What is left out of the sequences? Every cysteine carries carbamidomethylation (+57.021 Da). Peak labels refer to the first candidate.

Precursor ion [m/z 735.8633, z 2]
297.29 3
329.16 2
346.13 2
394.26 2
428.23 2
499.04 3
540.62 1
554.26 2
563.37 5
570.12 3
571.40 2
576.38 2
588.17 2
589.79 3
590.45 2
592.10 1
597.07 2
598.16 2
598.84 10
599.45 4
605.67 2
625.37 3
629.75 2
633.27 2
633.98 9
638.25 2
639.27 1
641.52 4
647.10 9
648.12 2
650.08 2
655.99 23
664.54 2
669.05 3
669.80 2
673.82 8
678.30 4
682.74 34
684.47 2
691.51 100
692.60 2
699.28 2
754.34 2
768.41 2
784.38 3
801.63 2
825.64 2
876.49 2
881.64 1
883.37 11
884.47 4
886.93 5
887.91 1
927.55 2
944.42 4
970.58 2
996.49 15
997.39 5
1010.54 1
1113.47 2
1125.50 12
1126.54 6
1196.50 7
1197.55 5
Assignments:
- y4, 346.13
- y6 +LE, 588.17
- y9 +RAE, 944.42
- y14++, 678.30
- b8, 754.34
- b9 +E, 883.37
- b10 +L, 996.49
- b11 +E, 1125.50
- b12 +A, 1196.50
- b12++, 598.84
- b13++ +N, 655.99
- b14++ +A, 691.51
- y7-H2O, 699.28
- b14-H2O++ or b14-NH3++, 682.74
- b9 13C, 884.47
- b10 13C, 997.39
- b11 13C, 1126.54
- b12 13C, 1197.55
Proposed sequence: DGPASVRAELEANAA
Probability: 0.99
Next best: n/a
PTMs: none
Chemical formula: C60H99N19O24
Mass error: +0.7 ppm
From protein: Probable 5-methyltetrahydropteroyltriglutamate--homocysteine methyltransferase (met26, Q9UT19)
Location: 373-387
Protein's organism: Schizosaccharomyces pombe
Observed mass: 1469.712 Da

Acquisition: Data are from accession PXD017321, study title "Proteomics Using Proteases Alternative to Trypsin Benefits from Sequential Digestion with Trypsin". The sample analysed here came from Schizosaccharomyces pombe OY26. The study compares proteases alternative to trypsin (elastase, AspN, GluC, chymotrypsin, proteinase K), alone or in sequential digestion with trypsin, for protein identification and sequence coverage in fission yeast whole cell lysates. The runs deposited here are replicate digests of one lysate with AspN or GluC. The sample: strain: oy26; material: whole cell lysate; extract: in-gel digest with AspN. Proteins were subjected to digestion with Asp-N. Peptides were fragmented with CID and the spectra were recorded on LTQ Orbitrap Elite. Low-resolution MS/MS; allow 0.5 m/z on fragment masses.